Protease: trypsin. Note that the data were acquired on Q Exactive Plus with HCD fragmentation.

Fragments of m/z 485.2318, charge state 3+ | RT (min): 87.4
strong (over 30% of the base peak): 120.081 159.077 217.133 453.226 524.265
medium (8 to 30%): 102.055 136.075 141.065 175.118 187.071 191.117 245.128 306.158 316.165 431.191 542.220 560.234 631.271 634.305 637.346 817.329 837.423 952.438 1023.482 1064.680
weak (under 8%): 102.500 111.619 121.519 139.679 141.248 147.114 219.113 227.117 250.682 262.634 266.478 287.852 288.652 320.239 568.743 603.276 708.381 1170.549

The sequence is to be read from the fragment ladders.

The neutral mass of the precursor (m/z 485.2318, 3+) is 1452.674 Da.

y series, C-terminal end first, starting from the mass of water plus a proton (19.018):
y1 175.118: +156.100 = R
y2 306.158: +131.040 = M
y3 453.226: +147.068 = F
y4 524.265: +71.039 = A
y5 637.346: +113.081 = L/I
y6 708.381: +71.035 = A
y7 837.423: +129.042 = E
y8 952.438: +115.015 = D
y9 1023.482: +71.044 = A
y10 1170.549: +147.067 = F
Step from the last y ion to MH+: 283.13 = possibly P + W (order not shown)

b ladder, starting at 1.007 for a proton, read from the N-terminus:
b ion 187.071: +186.064 = possibly W, or A + D, or E + G (order not shown)
b ion 431.191: +244.120 = possibly F + P, or L/I + M (order not shown)
b ion 817.329: +386.138 = residues left unassigned

Between the cleavages of b 187.071 and y 1170.549, by the precursor mass: 97.07 = P

That gives [gap 186.064]PFADEALAFMR; these steps do not settle the rest. Mass does not tell L from I, so L stands for either.

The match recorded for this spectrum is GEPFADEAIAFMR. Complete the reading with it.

GE weighs 186.064, for the gap of 186.064.
The peptide's calculated mass is 1452.671 Da.

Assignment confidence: 0.99
Peak annotations: 175.118 -> y1; 306.158 -> y2; 453.226 -> y3; 227.117 -> y3(2+); 524.265 -> y4; 262.634 -> y4(2+); 637.346 -> y5; 708.381 -> y6; 837.423 -> y7; 952.438 -> y8; 1023.482 -> y9; 1170.549 -> y10; 634.305 -> y11(2+); 187.071 -> b2; 431.191 -> b4; 817.329 -> b8; 159.077 -> a2; 191.117 -> internal FA-CO; 217.133 -> internal PF-CO; 219.113 -> internal FA; 245.128 -> internal PF; 316.165 -> internal PFA; 560.234 -> internal PFADE; 631.271 -> internal PFADEA; 102.055 -> imm. E; 120.081 -> imm. F